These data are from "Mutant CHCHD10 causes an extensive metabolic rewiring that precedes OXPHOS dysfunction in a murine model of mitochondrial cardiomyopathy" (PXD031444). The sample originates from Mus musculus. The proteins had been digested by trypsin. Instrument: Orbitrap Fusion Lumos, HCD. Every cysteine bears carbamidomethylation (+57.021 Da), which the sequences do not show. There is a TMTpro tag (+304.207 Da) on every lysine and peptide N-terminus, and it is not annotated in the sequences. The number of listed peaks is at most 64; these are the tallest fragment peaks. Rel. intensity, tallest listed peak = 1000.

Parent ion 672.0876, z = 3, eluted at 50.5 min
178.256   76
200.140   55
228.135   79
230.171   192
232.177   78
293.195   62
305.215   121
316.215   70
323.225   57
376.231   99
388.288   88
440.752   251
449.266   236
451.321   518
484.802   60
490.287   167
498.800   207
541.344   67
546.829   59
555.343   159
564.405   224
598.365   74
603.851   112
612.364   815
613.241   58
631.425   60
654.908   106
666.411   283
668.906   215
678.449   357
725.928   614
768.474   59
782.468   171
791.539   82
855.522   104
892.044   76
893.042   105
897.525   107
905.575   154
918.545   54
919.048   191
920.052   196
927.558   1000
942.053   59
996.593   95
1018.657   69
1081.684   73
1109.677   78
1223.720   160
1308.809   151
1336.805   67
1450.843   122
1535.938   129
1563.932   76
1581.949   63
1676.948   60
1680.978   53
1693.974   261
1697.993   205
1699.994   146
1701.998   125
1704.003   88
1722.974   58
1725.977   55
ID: GIRHEVININLK
How sure: high, 99%
Modifications: only the fixed ones | Molecular formula: C78[13C]14H158N22[15N]4O23 | Calculated mass: 2013.2344 Da | Mass error: +3.2 ppm | Bonds covered: 9 of 11 | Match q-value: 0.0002 | Precursor neutral mass: 2013.241 Da
Annotation: 200.140 -> int. IN-CO, 228.135 -> int. IN, 305.215 -> cleaved tag, 316.215 -> b3^2+, 376.231 -> b4-NH3^2+, 440.752 -> b5-NH3^2+, 449.266 -> b5^2+, 451.321 -> y1, 490.287 -> b6-NH3^2+, 498.800 -> b6^2+, 546.829 -> b7-NH3^2+, 555.343 -> b7^2+, 564.405 -> y2, 603.851 -> b8-NH3^2+, 612.364 -> b8^2+, 631.425 -> b3, 666.411 -> precursor-NH3^3+, 668.906 -> b9^2+, 678.449 -> y3, 725.928 -> b10^2+, 768.474 -> b4, 782.468 -> b11^2+, 791.539 -> y4, 897.525 -> b5, 905.575 -> y5, 996.593 -> b6, 1018.657 -> y6, 1081.684 -> a7, 1109.677 -> b7, 1223.720 -> b8, 1308.809 -> a9, 1336.805 -> b9, 1450.843 -> b10, 1535.938 -> a11, 1563.932 -> b11